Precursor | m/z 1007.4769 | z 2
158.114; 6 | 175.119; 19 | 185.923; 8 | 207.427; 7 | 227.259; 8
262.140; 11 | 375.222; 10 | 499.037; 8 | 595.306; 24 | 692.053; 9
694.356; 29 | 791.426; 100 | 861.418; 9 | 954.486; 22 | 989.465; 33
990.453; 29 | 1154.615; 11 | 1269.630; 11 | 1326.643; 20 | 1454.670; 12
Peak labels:
mz,ion
262.140,y2+
375.222,y3+
595.306,y5+
791.426,y7+
954.486,y8+
1154.615,y10+
1269.630,y11+
1326.643,y12+
What it could be: {"SDRGSGQGDSLYPVGYLDK": "90%"}
Chemical formula: C86H132N24O32
Theoretical neutral mass: 2012.9439 Da
Intensity explained: 54%
Protein match: ER membrane protein complex subunit 4 (EMC4, Q5J8M3)
Location: 32-50
Residues the ladder does not order: S1-Q7, S10-L11, P13-V14, G15-Y16, D18-K19

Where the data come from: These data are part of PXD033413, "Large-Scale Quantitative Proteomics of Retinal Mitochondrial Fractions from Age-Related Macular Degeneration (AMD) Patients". The sample was prepared from Homo sapiens. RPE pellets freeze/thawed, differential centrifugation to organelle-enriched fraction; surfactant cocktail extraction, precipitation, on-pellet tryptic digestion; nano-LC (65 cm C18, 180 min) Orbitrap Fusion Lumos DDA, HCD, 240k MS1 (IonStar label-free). The protease here was trypsin. Mass spectrometer: Orbitrap Fusion Lumos.